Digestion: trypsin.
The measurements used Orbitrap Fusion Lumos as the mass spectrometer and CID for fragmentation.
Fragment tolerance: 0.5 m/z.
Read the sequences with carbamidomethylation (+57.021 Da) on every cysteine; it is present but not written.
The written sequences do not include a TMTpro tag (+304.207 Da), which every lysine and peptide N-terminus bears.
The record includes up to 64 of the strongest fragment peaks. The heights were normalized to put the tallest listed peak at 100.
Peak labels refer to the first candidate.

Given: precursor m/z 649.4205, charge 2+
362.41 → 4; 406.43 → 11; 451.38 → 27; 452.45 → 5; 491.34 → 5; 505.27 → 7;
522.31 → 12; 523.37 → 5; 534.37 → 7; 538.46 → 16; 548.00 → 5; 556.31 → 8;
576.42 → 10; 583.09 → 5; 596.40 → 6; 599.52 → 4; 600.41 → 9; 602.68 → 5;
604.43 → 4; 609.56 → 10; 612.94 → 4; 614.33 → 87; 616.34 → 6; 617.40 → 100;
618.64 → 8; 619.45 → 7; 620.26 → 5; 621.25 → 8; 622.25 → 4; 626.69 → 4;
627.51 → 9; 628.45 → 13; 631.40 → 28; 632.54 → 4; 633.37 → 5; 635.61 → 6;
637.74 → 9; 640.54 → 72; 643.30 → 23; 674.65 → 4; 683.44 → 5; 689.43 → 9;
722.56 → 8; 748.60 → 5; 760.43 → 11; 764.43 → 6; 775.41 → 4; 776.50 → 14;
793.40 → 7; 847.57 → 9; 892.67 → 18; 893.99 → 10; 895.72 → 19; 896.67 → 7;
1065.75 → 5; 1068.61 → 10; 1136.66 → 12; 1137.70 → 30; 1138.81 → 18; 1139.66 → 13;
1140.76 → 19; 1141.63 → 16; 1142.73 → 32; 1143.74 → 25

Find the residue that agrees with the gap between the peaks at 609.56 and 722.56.
That is a gap of 113.00, so it matches leucine or isoleucine (L/I) (residue mass 113.08).

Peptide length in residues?
7 amino acid residues.

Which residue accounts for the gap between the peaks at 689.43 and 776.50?
The observed gap, 87.07, agrees with the residue mass of serine (S), 87.03.

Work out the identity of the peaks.
y1 451.38, y2 522.31, y3 609.56, y4 722.56, y6 892.67, b1 406.43, b3 576.42, b4 689.43, b5 776.50, b6 847.57, a5 748.60, parent-H2O++ 640.54, y1 isotope 452.45, y2 isotope 523.37

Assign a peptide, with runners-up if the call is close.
{"TVALSAK": "99%"}

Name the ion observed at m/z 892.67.
The peak at m/z 892.67 belongs to y6, i.e. the last 6 residues (VALSAK), charge 1+.

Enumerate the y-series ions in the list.
y1, y2, y3, y4 and y6.

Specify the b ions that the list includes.
b1, b3, b4, b5 and b6.

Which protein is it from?
Probable E3 ubiquitin-protein ligase IRF2BPL (IRF2BPL, Q9H1B7), residues 80 to 86.